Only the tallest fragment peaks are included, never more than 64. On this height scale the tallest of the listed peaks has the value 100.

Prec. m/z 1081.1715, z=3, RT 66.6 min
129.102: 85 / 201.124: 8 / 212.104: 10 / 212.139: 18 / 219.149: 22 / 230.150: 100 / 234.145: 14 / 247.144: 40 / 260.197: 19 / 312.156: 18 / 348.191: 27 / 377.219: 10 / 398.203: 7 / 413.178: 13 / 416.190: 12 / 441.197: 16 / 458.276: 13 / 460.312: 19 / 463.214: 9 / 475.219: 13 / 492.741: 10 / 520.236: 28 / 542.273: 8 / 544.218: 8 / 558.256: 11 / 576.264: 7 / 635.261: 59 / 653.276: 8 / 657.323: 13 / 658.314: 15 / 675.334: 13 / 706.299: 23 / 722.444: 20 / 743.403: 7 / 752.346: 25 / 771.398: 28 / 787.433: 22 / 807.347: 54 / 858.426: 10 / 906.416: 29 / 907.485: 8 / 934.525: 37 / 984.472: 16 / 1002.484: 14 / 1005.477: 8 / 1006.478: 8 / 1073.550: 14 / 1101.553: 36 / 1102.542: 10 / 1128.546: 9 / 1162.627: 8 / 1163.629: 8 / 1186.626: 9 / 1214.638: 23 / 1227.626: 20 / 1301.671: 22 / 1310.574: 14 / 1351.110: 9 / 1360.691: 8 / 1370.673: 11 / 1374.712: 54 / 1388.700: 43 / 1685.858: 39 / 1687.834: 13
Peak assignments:
- 234.145: y2
- 463.214: y4
- 520.236: y5
- 635.261: y6
- 706.299: y7
- 807.347: y8
- 906.416: y9
- 1005.477: y10
- 416.190: b4
- 658.314: b6
- 771.398: b7
- 858.426: b8
- 1002.484: b10
- 1101.553: b11
- 1214.638: b12
- 1301.671: b13
- 1388.700: b14
- 129.102: y1-H2O
- 984.472: b10-H2O
- 492.741: b10-H2O(2+)
- 542.273: b11-H2O(2+)
- 743.403: a7
- 1073.550: a11
- 413.178: internal-PNSN
- 544.218: internal-PNSNM
- 1006.478: y10 13C
Call: RGSDELLSGSVLSSPNSNMSSMVVTAN[Deamidated]GNDSK
Certainty: secure
PTMs: deamidation on N27
Monoisotopic mass: 3240.4875 Da
Precursor mass error: +1.6 ppm
Explained intensity: 45%
Bond coverage: 17 of 31
Protein's organism: Homo sapiens
Measured neutral mass: 3240.493 Da
Order not shown by the fragments: R1-D4, E5-L6, G9-S10, P15-M22, N29-D30, S31-K32

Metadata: The sample was obtained from Homo sapiens. Sample conditions: clinical group: histologically normal; time: adult; material: testis; extract: basic reversed-phase peptide fractionation; method: basic reversed-phase fractionation, LTQ Orbitrap Elite; fraction: 14. Digestion: trypsin. Fragmentation method: HCD.